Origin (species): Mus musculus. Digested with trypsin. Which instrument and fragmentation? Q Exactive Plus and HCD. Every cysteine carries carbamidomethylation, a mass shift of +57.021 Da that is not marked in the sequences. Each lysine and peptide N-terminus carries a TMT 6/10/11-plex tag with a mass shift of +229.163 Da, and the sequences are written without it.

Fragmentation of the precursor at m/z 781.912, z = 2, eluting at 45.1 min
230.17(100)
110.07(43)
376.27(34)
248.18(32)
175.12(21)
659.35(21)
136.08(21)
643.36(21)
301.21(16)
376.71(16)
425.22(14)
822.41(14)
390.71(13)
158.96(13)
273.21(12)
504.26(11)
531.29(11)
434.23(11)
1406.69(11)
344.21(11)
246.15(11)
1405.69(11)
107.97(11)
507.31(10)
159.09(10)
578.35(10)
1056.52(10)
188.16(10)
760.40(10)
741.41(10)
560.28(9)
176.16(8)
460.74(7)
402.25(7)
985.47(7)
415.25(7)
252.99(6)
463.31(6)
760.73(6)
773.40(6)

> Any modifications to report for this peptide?
No, there is none to report.

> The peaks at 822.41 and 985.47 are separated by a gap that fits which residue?
Measured gap 163.06 versus residue mass 163.06: a match to tyrosine (Y).

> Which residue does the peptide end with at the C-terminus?
K = lysine.

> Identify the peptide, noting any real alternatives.
ATEQYYAMK
Chance of being right: 0.99

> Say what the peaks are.
136.08 imm. Y, 230.17 cleaved tag, 273.21 a(1), 301.21 b(1), 376.27 y(1), 402.25 b(2), 507.31 y(2), 531.29 b(3), 578.35 y(3), 659.35 b(4), 741.41 y(4), 773.40 p-NH3²⁺, 822.41 b(5), 985.47 b(6), 1056.52 b(7)

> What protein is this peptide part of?
cAMP-dependent protein kinase catalytic subunit beta (Prkacb, P68181), residues 65 to 73.

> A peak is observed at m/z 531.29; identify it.
What appears at m/z 531.29 is b(3), namely the first 3 residues (ATE), charge 1+.